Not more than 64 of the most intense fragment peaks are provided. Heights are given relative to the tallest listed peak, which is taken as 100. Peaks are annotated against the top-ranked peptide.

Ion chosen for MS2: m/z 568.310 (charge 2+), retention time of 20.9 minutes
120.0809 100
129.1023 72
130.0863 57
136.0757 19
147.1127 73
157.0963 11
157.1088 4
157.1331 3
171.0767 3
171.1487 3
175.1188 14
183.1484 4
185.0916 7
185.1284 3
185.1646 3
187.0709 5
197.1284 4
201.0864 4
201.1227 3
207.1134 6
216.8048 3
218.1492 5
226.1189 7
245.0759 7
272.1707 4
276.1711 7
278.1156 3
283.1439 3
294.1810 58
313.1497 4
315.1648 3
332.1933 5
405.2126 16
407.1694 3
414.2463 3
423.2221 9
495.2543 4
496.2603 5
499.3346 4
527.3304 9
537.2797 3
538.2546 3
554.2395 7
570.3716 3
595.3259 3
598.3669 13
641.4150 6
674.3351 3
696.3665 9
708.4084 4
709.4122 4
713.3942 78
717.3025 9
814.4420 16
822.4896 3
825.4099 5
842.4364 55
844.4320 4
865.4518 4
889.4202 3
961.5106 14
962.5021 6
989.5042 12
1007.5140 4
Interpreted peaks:
  147.1127 y1 +K
  294.1810 y2 +F
  423.2221 y3 +E
  538.2546 y4 +D
  414.2463 b4
  527.3304 b5 +L
  598.3669 b6 +A
  713.3942 b7 +D
  842.4364 b8 +E
  989.5042 b9 +F
  495.2543 b9(2+)
  129.1023 y1-H2O
  130.0863 y1-NH3
  276.1711 y2-H2O
  405.2126 y3-H2O
  696.3665 b7-NH3
  825.4099 b8-NH3
  499.3346 a5
  570.3716 a6
  814.4420 a8
  961.5106 a9
  157.1331 LA-CO internal
  185.1284 LA internal
  187.0709 AD internal
  201.1227 SL internal
  245.0759 DE internal
  120.0809 F immonium
Candidates:
1. RLGSLADEFK: 99%
Modified residues: none
Formula: C50H82N14O16
Bond coverage: 6 of 9
Protein: X-ray repair cross-complementing protein 6 (Xrcc6, P23475)

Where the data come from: Taxon: Mus musculus. The study asks how the histone H2A/H2B chaperone FACT silences endogenous retroviruses in mouse embryonic stem cells. To find Ssrp1 interaction partners, HA-tagged Ssrp1 was immunoprecipitated from mouse embryonic stem cells and compared with cells expressing the HA tag alone. Anti-HA magnetic bead immunoprecipitation from cell lysates, SDS elution, SDS-PAGE, digestion and labelling; EASY-nLC 1200 coupled to Q Exactive HF-X; searched with Proteome Discoverer 2.2. Sample details: strain: E14 embryonic stem cells; material: cells; treatment: control: 3HA tag only (empty pCAG-3HA); extract: anti-HA immunoprecipitation. The proteins underwent trypsin digestion. Method used for fragmentation: HCD.